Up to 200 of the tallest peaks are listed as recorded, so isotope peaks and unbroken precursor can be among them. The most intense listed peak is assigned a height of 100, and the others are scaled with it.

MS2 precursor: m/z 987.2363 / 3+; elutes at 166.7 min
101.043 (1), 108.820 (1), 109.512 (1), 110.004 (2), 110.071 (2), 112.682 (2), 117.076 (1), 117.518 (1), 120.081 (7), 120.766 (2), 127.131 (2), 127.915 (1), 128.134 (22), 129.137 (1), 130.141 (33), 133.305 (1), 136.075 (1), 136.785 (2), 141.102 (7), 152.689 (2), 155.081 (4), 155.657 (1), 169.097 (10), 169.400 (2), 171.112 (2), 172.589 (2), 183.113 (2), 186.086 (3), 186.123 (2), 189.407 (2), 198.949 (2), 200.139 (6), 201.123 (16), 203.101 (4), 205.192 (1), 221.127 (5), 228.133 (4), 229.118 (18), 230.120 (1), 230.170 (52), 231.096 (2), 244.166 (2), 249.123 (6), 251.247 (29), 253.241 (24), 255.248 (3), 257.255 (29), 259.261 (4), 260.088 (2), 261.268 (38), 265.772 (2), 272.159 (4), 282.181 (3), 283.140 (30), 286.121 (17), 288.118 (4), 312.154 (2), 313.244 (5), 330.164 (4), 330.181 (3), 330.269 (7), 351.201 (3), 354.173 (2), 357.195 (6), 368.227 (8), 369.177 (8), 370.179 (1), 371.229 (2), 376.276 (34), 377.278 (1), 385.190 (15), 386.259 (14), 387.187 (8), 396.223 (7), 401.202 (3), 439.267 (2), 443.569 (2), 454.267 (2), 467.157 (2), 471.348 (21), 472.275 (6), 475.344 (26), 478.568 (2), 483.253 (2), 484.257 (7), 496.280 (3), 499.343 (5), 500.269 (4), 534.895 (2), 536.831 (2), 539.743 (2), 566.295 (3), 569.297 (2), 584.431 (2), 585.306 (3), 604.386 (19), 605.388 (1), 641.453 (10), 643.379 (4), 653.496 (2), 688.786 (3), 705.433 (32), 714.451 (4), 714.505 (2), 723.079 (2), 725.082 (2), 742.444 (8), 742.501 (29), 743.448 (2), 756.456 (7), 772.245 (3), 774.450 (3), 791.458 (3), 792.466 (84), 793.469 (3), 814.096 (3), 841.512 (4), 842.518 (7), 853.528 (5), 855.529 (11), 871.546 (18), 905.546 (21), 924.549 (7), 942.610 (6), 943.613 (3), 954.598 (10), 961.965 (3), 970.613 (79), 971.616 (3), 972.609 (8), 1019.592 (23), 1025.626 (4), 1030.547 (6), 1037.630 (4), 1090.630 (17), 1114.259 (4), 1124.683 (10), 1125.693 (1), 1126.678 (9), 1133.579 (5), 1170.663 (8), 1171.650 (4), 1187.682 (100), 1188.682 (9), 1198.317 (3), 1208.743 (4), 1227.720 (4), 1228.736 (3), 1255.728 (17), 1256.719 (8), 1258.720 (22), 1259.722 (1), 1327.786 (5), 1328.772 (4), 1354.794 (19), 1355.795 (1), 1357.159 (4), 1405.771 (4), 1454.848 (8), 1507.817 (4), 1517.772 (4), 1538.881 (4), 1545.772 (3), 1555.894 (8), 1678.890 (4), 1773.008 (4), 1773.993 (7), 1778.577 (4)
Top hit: VETGIIK[TMT6plex]PGMVVTFAPANISTEVK[TMT6plex] (very high, 99%)
Molecular formula: C129[13C]8H229N29[15N]2O38S | Calculated mass: 2958.6870 Da | Mass error: +0.0 ppm | Matched intensity: 64% | Bond coverage: 18 of 23 | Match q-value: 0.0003
Ions assigned: 120.081 = imm F, 127.131 = tag reporter, 128.134 = tag reporter, 129.137 = tag reporter, 130.141 = tag reporter, 141.102 = internal AP-CO, 155.081 = internal PG, 169.097 = internal AP, 171.112 = internal GI, 186.086 = internal AN, 200.139 = internal NI-CO, 201.123 = a2, 203.101 = internal ET-CO, 221.127 = internal TF-CO, 228.133 = internal NI, 229.118 = b2, 230.120 = b2 13C, 230.170 = cleaved tag, 231.096 = internal ET, 249.123 = internal TF, 272.159 = internal TGI, 283.140 = internal PAN, 286.121 = internal PGM, 288.118 = internal ETG, 312.154 = b3-H2O, 330.164 = b3, 330.181 = internal MVV, 369.177 = b4-H2O, 370.179 = b4-H2O 13C, 376.276 = y1, 377.278 = y1 13C, 385.190 = internal PGMV, 387.187 = b4, 396.223 = internal PANI, 401.202 = internal ETGI, 471.348 = internal IK[TMT6plex], 472.275 = a5, 475.344 = y2, 483.253 = internal PANIS, 484.257 = internal PGMVV, 500.269 = b5, 584.431 = internal IIK[TMT6plex], 585.306 = internal PGMVVT, 604.386 = y3, 605.388 = y3 13C, 641.453 = internal GIIK[TMT6plex], 643.379 = internal K[TMT6plex]PGM, 705.433 = y4, 774.450 = y5-H2O, 792.466 = y5, 793.469 = y5 13C, 905.546 = y6, 970.613 = b7, 971.616 = b7 13C, 1019.592 = y7, 1090.630 = y8, 1124.683 = b9, 1125.693 = b9 13C, 1170.663 = y9-NH3, 1187.682 = y9, 1188.682 = y9 13C, 1255.728 = b10, 1258.720 = y10, 1259.722 = y10 13C, 1354.794 = b11, 1355.795 = b11 13C, 1773.008 = b15

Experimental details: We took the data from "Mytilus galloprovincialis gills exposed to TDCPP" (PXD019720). The material is from Mytilus galloprovincialis. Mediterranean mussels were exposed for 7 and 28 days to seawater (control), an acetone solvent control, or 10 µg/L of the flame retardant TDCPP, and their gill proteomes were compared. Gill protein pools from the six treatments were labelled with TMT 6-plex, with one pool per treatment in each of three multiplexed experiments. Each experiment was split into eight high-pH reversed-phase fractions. Recorded for this sample: run type: fraction series; material: gills; mixed conditions: control, solvent control (acetone) and TDCPP 10 µg/L at 7 and 28 days; extract: high pH reversed-phase peptide fraction; fraction: fraction 5. Cleaved with trypsin. Instrument for these spectra: LTQ Orbitrap Elite.